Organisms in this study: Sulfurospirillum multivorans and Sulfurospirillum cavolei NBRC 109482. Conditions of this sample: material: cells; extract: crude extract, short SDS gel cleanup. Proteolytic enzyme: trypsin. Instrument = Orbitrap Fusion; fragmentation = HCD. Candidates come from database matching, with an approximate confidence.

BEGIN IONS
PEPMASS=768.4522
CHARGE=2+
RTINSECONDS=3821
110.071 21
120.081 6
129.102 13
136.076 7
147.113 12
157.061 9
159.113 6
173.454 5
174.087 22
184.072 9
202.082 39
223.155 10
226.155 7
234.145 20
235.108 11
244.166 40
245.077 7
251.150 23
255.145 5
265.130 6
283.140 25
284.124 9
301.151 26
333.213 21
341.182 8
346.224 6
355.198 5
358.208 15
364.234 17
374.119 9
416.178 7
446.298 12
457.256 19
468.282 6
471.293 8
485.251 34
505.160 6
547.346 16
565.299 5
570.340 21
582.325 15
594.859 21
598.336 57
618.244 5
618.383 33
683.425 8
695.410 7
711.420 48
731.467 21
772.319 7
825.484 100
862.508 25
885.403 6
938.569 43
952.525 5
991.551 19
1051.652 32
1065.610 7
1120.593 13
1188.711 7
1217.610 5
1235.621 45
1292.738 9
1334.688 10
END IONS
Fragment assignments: y1 +K at 147.11; y2 +P at 244.17; y3 +N at 358.21; y4 +L at 471.29; y8 at 825.48; y9 +I at 938.57; y10 +L at 1051.65; y11 +H at 1188.71; y11(2+) at 594.86; b2 +YA at 235.11; b4 +LH at 485.25; b5 +L at 598.34; b6 +I at 711.42; b9 +PSG at 952.53; b10 +I at 1065.61; b12 +LN at 1292.74; y1-H2O at 129.10; y2-H2O at 226.16; y3-NH3 at 341.18; a4 at 457.26; a5 at 570.34; a6 at 683.43; int LH-CO at 223.16; int LH at 251.15; int IPSG at 355.20; int LHL at 364.23; int PSGIL at 468.28; int PSGILN at 582.33; imm(H) at 110.07; imm(Y) at 136.08
ID: YALHLIPSGILNPK (99%)
PTMs: none
Chemical formula: C73H118N18O18
Mass error: +1.8 ppm
Intensity explained: 57%
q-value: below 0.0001
Observed mass: 1534.890 Da
Likely interfering peptide: NSVDEEMIATIVSK, 2+, precursor 768.39. Ions: b2 at 202.08; y2 at 234.15; b3 at 301.15; y3 at 333.21; b4 at 416.18; y4 at 446.30; y5 at 547.35; y6 at 618.38; y7 at 731.47; y8 at 862.51; y9 at 991.55; y10 at 1120.59; y11 at 1235.62; y12 at 1334.69